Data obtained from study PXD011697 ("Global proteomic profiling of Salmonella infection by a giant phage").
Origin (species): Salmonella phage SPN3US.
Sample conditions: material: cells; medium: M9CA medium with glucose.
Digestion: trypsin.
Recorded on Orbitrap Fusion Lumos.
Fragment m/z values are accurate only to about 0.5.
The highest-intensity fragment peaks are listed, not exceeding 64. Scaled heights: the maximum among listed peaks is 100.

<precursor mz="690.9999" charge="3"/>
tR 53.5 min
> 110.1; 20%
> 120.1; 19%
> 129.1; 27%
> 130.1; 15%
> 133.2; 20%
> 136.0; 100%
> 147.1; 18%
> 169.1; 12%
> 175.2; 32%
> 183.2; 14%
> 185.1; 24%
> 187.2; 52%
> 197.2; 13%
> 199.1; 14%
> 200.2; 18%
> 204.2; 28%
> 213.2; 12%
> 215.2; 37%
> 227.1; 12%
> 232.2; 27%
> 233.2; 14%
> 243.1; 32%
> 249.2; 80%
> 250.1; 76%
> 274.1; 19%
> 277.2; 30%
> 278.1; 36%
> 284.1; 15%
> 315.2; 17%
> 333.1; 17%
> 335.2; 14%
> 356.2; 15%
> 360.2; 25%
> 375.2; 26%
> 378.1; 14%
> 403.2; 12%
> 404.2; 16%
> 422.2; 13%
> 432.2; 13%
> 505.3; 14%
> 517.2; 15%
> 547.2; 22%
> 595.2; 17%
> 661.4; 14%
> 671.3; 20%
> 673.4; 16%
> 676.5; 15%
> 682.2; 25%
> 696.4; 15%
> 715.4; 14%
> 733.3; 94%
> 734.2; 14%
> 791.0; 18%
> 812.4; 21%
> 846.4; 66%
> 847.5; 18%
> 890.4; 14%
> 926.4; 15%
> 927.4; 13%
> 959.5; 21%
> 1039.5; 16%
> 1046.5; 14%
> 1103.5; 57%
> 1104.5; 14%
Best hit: LYTLC(cam)VNSETGHTYVEGK
Confidence: near certain
Mods: carbamidomethylation on C5 | Chemical formula: C90H139N23O31S | Calculated monoisotopic mass: 2069.9728 Da | Error: +2.4 ppm | Share of listed intensity explained: 34% | Bonds covered: 11 of 17 | From protein: Nucleotide pyrophosphohydrolase (SPN3US_0235, G5DEX8) | Residues: 45-62 | Observed mass: 2069.978 Da | Residues whose order the peaks leave open: L1-Y2, C5-V6, N7-T10, G11-H12
Ions assigned: 110.1 (immonium H) | 129.1 (y_1-H2O) | 136.0 (immonium Y) | 147.1 (y_1) | 204.2 (y_2) | 249.2 (a_2) | 277.2 (b_2) | 315.2 (y_3-H2O) | 333.1 (y_3) | 360.2 (b_3-H2O) | 378.1 (b_3) | 432.2 (y_4) | 595.2 (y_5) | 661.4 (y_12²⁺) | 696.4 (y_6) | 791.0 (y_14²⁺) | 846.4 (b_7-H2O) | 890.4 (y_8)